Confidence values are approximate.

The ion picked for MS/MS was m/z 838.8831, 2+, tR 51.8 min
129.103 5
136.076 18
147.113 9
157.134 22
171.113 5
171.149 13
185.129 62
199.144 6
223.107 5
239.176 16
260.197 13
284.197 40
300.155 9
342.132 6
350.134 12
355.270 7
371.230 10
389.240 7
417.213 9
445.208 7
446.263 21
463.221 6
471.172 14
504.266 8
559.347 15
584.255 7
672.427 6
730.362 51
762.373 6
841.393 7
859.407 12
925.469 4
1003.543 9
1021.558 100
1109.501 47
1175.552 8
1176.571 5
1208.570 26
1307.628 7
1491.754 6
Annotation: 147.113 = y1 +K | 925.469 = y8 | 1175.552 = y10 +SY | 730.362 = y13++ +NGL | 129.103 = y1-H2O | 136.076 = imm Y
Peptide: GC(cam)NGLSYTLDYASQK
Confidence: 0.90
Chemical formula: C71H109N19O26S
Theoretical neutral mass: 1675.7512 Da
Bond coverage: 4 of 14
Neutral mass: 1675.752 Da

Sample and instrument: The sample is from Drosophila melanogaster. Sample details: material: flight muscle. Proteins were proteolysed with trypsin. Tandem mass spectra were obtained on Q Exactive HF by means of HCD fragmentation.